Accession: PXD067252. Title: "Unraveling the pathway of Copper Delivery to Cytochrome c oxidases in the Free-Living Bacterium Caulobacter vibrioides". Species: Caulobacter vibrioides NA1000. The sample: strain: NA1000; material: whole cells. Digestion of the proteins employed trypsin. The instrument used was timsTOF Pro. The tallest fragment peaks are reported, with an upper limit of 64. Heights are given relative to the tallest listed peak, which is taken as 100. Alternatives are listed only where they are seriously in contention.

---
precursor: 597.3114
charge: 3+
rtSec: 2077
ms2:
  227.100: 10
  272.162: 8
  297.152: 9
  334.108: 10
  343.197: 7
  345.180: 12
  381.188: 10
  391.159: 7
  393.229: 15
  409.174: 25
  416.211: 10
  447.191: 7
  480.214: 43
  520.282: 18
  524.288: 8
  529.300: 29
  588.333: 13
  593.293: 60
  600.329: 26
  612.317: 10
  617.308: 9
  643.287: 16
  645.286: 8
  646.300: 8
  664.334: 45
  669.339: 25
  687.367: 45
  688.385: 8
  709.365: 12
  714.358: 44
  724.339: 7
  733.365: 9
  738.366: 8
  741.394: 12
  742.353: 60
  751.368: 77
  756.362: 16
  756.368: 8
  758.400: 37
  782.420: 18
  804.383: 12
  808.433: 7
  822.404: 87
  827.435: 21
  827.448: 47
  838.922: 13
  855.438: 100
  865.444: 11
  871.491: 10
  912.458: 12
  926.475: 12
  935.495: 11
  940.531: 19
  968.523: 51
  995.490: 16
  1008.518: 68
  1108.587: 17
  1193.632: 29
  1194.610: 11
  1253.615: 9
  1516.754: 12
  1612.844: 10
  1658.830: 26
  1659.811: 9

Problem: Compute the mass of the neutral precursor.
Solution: That works out to 1788.912 Da: (m/z − 1.00728) × 3.

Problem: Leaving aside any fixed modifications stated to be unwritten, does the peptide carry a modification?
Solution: Yes, specifically oxidation on M15.

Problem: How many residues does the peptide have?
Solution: Residue count: 17.

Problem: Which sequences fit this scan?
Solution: LPYTHSGVLASALAM[+15.9949]DK (prob. 99%)

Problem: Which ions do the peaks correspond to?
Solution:
mz,ion
855.438,b8
822.404,y8
751.368,y7
593.293,y5
968.523,b9
687.367,y7-CH4SO
664.334,y6
480.214,y4
529.300,y5-CH4SO
1658.830,y16-H2O
409.174,y3
940.531,a9
520.282,b10 2+
1108.587,b11-H2O
643.287,PYTHSG internal
838.922,y16 2+
345.180,y3-CH4SO
935.495,y9
334.108,AM[+15.9949]D internal
871.491,y9-CH4SO
612.317,b5
381.188,HSGV internal
416.211,y4-CH4SO
1612.844,y16-CH4SO
297.152,y5 2+
1659.811,y16-NH3
738.366,b7-H2O
272.162,LAS internal
756.368,b7
343.197,LASA internal
447.191,LAM[+15.9949]D internal